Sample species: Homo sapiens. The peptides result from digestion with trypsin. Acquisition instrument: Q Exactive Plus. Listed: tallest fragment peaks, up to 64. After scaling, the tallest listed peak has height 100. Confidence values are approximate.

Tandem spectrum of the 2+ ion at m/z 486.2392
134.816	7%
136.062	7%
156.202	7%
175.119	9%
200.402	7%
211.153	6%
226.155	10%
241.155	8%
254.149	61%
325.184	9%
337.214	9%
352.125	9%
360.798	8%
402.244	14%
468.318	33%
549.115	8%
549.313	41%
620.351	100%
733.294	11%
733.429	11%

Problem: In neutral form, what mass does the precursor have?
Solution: Neutral mass: 970.464 Da; formula: (m/z − 1.00728) × 2.

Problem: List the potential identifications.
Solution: S(+79.97)ALAFLNR
Assignment confidence: very strong
Could also be: none found

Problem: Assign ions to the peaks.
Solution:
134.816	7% [?]
136.062	7% [?]
156.202	7% [?]
175.119	9% [y1]
200.402	7% [?]
211.153	6% [?]
226.155	10% [?]
241.155	8% [?]
254.149	61% [b3-H3PO4]
325.184	9% [b4-H3PO4]
337.214	9% [?]
352.125	9% [b3]
360.798	8% [?]
402.244	14% [y3]
468.318	33% [?]
549.115	8% [?]
549.313	41% [y4]
620.351	100% [y5]
733.294	11% [?]
733.429	11% [y6]